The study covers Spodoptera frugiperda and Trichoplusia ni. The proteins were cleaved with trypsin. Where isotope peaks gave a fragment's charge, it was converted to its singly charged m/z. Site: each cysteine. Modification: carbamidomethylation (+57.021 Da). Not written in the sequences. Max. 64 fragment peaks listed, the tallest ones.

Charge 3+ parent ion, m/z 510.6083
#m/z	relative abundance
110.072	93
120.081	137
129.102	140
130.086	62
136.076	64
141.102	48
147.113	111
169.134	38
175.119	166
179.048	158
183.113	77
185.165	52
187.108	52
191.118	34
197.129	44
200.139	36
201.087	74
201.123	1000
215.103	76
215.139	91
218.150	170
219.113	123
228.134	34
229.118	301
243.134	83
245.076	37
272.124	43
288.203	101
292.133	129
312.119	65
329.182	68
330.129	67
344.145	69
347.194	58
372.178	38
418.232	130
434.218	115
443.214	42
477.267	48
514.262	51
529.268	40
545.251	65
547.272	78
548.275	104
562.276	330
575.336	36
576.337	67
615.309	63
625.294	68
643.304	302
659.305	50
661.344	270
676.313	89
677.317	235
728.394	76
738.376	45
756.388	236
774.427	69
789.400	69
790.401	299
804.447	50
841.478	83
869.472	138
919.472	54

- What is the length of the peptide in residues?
  A total of 12 residues.

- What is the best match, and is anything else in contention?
  ELRDEILVQCVR
Confidence: 99%
Next best: none found

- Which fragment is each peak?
  y1+ = 175.119, b3-H2O++ = 191.118, a2+ = 215.139, b2+ = 243.134, y3+ = 434.218, b4+ = 514.262, y4-NH3+ = 545.251, y4+ = 562.276, a5+ = 615.309, b5-H2O+ = 625.294, b5+ = 643.304, y5+ = 661.344, a6+ = 728.394, b6-H2O+ = 738.376, b6+ = 756.388, y6+ = 774.427, a7+ = 841.478, b7+ = 869.472

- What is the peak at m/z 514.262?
  m/z 514.262 is labelled b4+, which refers to the first 4 residues (ELRD), charge 1+.

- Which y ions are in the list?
  y1, y3, y4, y5 and y6.

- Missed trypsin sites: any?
  Yes; the enzyme missed 1, after R3.